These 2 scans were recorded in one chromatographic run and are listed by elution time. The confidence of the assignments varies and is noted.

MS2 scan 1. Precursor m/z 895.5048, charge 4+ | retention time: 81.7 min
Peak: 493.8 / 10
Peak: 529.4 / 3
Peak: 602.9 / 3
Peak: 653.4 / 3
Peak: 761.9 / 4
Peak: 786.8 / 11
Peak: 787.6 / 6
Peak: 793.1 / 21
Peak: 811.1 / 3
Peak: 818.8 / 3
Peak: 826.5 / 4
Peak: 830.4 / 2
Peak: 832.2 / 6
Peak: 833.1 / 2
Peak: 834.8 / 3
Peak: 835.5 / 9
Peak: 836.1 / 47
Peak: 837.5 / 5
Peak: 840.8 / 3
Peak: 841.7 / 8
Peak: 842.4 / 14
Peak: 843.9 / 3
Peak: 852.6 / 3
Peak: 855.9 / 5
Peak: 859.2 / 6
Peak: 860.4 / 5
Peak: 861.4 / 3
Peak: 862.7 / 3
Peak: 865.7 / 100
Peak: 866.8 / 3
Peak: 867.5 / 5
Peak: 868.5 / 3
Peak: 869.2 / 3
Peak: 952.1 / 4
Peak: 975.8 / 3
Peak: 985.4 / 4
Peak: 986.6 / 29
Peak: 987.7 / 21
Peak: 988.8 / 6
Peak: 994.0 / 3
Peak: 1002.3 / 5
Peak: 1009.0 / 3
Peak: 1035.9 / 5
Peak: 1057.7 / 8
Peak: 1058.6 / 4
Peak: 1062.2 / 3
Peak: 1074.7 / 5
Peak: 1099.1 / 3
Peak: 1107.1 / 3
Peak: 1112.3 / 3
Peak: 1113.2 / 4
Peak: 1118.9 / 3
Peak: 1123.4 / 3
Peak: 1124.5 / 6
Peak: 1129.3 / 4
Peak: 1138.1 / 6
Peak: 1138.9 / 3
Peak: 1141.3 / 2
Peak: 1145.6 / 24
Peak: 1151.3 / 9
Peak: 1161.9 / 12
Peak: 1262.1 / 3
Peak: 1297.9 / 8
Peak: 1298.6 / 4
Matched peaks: none
Peptide: none found
Observed mass: 3577.990 Da

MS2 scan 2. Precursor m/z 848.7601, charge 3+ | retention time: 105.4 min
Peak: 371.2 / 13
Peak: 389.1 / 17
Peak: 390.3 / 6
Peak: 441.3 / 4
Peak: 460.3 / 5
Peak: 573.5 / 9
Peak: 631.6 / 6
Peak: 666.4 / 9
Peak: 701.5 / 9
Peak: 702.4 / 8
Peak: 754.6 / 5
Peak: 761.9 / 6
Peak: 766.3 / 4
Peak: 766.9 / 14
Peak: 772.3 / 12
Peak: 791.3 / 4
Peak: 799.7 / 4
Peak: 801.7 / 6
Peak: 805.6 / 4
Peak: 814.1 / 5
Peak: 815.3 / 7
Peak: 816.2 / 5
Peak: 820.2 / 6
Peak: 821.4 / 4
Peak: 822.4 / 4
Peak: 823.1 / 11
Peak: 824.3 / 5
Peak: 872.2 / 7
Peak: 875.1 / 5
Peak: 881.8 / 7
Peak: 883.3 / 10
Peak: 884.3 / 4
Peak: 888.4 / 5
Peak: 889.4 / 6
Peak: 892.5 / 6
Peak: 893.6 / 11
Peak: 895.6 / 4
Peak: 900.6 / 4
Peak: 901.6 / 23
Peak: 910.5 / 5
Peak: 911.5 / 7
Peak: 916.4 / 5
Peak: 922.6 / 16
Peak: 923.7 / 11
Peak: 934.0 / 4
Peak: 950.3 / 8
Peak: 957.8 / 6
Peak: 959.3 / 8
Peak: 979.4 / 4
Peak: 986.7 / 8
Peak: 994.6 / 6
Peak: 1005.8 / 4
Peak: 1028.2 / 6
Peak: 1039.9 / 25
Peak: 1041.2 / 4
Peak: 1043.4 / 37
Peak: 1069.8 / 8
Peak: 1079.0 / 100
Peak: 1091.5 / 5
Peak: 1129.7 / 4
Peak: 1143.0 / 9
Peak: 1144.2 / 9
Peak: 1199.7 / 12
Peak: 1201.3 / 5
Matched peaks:
ion	m/z
y3	389.1
y4	460.3
y5	573.5
y6	701.5
y7	772.3
y8	900.6
b8	888.4
b12²⁺	666.4
b15²⁺	823.1
b17²⁺	922.6
b18²⁺	986.7
b19²⁺	1043.4
b20²⁺	1079.0
b21²⁺	1143.0
b22²⁺	1199.7
y3-H2O	371.2
y3 iso1	390.3
Peptide: [Carbamidomethyl]-LEGDSTDLSDQIAELQAQIAELK
Reliability: 30%
Observed mass: 2543.258 Da

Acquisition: Sample source (organism): Homo sapiens. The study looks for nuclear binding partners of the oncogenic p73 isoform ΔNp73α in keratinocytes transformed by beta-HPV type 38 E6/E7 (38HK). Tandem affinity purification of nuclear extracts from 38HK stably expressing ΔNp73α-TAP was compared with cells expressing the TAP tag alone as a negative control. Sample conditions: strain: 38HK (HPV38 E6/E7-transformed keratinocytes); material: nuclear protein extract; extract: tandem affinity purification (IgG then calmodulin). The protease used was trypsin. The spectra come from LTQ Orbitrap Elite, and fragmentation was by CID. Fragment m/z values are accurate only to about 0.5.